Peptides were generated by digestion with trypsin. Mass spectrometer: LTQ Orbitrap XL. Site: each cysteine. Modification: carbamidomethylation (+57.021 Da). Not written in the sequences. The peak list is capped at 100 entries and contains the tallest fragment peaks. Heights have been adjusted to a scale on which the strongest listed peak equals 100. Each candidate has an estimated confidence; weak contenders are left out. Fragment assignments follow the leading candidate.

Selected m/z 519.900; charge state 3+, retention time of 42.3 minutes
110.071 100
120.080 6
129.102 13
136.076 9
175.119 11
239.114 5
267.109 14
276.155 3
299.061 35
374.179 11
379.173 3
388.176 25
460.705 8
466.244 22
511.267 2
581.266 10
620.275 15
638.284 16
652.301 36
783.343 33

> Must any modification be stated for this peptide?
None to report.

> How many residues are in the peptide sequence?
Length: 14 residues.

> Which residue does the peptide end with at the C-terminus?
It is arginine (R).

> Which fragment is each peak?
y1 +R (175.119) | y4 +GYA (466.244) | y5 +D (581.266) | y6 +A (652.301) | y7 +M (783.343) | y8 2+ +H (460.705) | b2 +HE (267.109) | b6 (638.284) | b7 2+ +H (388.176) | b6-H2O (620.275) | b7-H2O 2+ (379.173) | a2 (239.114) | immonium H (110.071) | immonium Y (136.076)

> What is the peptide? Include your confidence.
HEQAATHMADGYAR
Probability correct: 0.99
Lower-ranked matches: -

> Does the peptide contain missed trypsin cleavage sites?
Missed sites: 0.